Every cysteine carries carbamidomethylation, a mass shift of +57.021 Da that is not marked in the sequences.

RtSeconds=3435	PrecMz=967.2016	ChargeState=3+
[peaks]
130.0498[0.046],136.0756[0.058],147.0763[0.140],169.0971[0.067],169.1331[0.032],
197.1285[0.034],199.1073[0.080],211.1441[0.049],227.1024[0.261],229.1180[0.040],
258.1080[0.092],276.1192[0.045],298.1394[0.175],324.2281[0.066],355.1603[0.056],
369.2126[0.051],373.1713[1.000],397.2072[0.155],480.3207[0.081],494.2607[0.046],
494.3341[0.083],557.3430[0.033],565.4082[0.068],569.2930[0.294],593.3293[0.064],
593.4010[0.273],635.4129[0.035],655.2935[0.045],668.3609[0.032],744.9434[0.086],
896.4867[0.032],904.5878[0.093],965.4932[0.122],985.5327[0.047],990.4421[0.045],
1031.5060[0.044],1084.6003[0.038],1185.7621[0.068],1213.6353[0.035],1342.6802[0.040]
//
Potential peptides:
- LGVPLLPLTPAIYTGAVEEPAEVPVPEQ [good, 90%]
Modifications: none
Calculated monoisotopic mass: 2898.5630 Da
Error: +6.9 ppm
Protein's organism: Homo sapiens
Neutral mass: 2898.583 Da
Annotated peaks: 130.0498 -> y1-17 | 136.0756 -> imm Y | 147.0763 -> y1 | 169.0971 -> internal PA | 169.1331 -> internal VP-28 | 197.1285 -> internal VP | 199.1073 -> internal TP | 211.1441 -> internal PL | 227.1024 -> internal EP | 229.1180 -> internal VE | 258.1080 -> y2-18 | 276.1192 -> y2 | 298.1394 -> internal EPA | 324.2281 -> internal PLL | 355.1603 -> y3-18 | 373.1713 -> y3 | 397.2072 -> internal PAEV | 480.3207 -> b5 | 494.2607 -> internal PAEVP | 565.4082 -> a6 | 569.2930 -> y5 | 593.3293 -> internal PAEVPV | 593.4010 -> b6 | 635.4129 -> internal PLLPLT | 668.3609 -> y6 | 904.5878 -> b9 | 965.4932 -> y9 | 1185.7621 -> b12

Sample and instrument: The analysed material came from Homo sapiens. The technique used to fragment the peptides was HCD.